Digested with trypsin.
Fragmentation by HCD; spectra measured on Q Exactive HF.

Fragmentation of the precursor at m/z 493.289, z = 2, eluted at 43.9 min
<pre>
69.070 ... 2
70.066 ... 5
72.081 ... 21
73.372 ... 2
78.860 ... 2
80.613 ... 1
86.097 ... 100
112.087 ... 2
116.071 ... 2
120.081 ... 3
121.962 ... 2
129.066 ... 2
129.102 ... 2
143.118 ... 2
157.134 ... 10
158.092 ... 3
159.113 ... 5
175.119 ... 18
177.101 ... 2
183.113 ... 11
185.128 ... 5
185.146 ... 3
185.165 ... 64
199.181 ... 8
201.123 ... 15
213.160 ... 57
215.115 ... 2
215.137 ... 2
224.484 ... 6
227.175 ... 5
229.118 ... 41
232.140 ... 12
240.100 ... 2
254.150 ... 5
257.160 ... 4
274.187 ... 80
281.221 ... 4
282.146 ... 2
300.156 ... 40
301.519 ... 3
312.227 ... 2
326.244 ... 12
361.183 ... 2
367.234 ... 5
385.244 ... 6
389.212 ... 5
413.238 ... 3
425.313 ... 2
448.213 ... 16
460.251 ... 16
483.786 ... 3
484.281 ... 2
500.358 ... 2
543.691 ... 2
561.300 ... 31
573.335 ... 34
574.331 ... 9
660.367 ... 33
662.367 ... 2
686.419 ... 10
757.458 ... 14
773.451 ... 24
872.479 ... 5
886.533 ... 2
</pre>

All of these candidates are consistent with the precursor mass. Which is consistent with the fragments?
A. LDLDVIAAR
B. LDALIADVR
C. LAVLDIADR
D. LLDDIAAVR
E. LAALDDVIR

Option B. Matches (b and y ions) = 4 for A, 11 for B, 4 for C, 4 for D and 4 for E.

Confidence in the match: 99%
Fragment annotation:
imm(V): 72.081
imm(L/I): 86.097
imm(R-NH3): 112.087
internal AL-CO: 157.134
y1-NH3: 158.092
y1: 175.119
internal AL: 185.128
internal LI-CO: 199.181
a2: 201.123
internal LI: 227.175
b2: 229.118
y2-NH3: 257.160
y2: 274.187
b3-H2O: 282.146
b3: 300.156
a4: 385.244
y3: 389.212
b4: 413.238
y4: 460.251
parent-H2O++: 484.281
y5: 573.335
y6: 686.419
y7: 757.458
y8: 872.479
Probable co-eluting peptide: VLIVLSEGR/2 at m/z 493.31, with b2 213.160, y2 232.140, b3 326.244, y3 361.183, b4 425.313, y4 448.213, y5 561.300, y6 660.367, y7 773.451, y8 886.533